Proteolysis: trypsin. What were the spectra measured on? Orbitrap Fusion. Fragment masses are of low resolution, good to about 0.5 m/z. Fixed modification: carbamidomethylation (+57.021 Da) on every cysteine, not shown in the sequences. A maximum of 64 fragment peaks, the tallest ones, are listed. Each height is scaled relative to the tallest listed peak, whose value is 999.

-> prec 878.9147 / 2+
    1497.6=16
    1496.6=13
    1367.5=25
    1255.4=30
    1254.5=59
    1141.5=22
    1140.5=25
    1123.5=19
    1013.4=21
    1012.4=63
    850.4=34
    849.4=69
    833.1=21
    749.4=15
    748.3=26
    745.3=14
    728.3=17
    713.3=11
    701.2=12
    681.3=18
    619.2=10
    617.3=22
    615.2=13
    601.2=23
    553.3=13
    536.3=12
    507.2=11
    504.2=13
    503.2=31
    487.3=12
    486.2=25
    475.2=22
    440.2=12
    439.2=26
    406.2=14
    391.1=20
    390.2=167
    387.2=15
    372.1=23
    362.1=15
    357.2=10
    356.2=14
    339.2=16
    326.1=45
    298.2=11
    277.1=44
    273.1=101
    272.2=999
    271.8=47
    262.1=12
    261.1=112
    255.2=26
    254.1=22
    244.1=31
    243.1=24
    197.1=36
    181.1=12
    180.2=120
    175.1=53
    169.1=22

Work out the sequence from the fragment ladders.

Precursor: m/z 878.9147; charge: 2+; neutral mass: 1755.815 Da.

With water plus a proton (19.018) as the starting point, the y ladder from the C-terminus reads:
y1 175.1: +156.1 = R
y2 272.2: +97.1 = P
y3 387.2: +115.0 = D
y4 486.2: +99.0 = V
y5 601.2: +115.0 = D
y6 748.3: +147.1 = F
y7 849.4: +101.1 = T
y8 1012.4: +163.0 = Y
y9 1140.5: +128.1 = K/Q
y11 1367.5: +227.0 = a gap (could be A + R, or K/Q + V, or L/I + N, in either order)
Last y -> MH+ (whole peptide): 389.3 = an unresolved gap

b ladder from the N-terminus, baseline proton = 1.007:
b2 261.1: +260.1 = a gap (could be E + M, or F + L/I, or L/I + M(+15.99), or P + Y, in either order)
b3 390.2: +129.1 = E
b4 503.2: +113.0 = L/I
b5 617.3: +114.1 = N
b6 745.3: +128.0 = K/Q

Partial sequence: [260.1]ELN(K/Q)YTFDVDPR. L stands for leucine or isoleucine, which have the same mass.

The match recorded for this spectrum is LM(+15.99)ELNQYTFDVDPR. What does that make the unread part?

260.1: LM(+15.99), 260.119 by calculation
Total: 1755.814 Da calculated, 1755.815 Da from the precursor.

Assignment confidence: 0.99
Annotation: 175.1 = y1; 272.2 = y2; 387.2 = y3; 486.2 = y4; 601.2 = y5; 748.3 = y6; 849.4 = y7; 1012.4 = y8; 1140.5 = y9; 1367.5 = y11; 261.1 = b2; 390.2 = b3; 503.2 = b4; 617.3 = b5; 745.3 = b6; 254.1 = y2-H2O; 255.2 = y2-NH3; 243.1 = b2-H2O; 372.1 = b3-H2O; 728.3 = b6-NH3; 362.1 = a3; 475.2 = a4; 391.1 = b3 iso1; 504.2 = b4 iso1; 749.4 = y6 iso1; 850.4 = y7 iso1; 1013.4 = y8 iso1; 1141.5 = y9 iso1